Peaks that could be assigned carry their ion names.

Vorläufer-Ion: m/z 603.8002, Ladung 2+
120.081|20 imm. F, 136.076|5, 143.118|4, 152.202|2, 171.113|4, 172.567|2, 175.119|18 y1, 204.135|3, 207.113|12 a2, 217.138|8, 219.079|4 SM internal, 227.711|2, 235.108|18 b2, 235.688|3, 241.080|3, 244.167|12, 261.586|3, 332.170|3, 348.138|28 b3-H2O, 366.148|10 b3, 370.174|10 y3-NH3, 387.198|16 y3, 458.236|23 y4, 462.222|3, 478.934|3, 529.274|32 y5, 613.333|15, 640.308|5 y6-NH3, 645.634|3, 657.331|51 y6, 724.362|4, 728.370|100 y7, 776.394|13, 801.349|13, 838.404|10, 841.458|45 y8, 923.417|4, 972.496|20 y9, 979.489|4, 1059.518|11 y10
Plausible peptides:
#1 FSMLAQAAPDR - confident, 99%
Formula: C52H83N15O16S | Mass error: -0.4 ppm | Bond coverage: 9 of 10 | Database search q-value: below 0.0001 | Protein's organism: Trichoplusia ni | Residues whose order the peaks leave open: P9-D10

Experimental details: Organisms in this study: Spodoptera frugiperda and Trichoplusia ni. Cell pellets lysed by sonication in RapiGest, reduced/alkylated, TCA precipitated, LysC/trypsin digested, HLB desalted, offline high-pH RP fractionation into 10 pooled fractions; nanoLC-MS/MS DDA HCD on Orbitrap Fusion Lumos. Conditions of this sample: strain: High Five; material: cells; extract: tryptic peptides, high pH reversed-phase prefractionated; method: MaxQuant Andromeda peak list, HCD FTMS. The proteins underwent trypsin digestion. Fragment peaks have been charge-reduced to 1+ wherever their charge could be determined.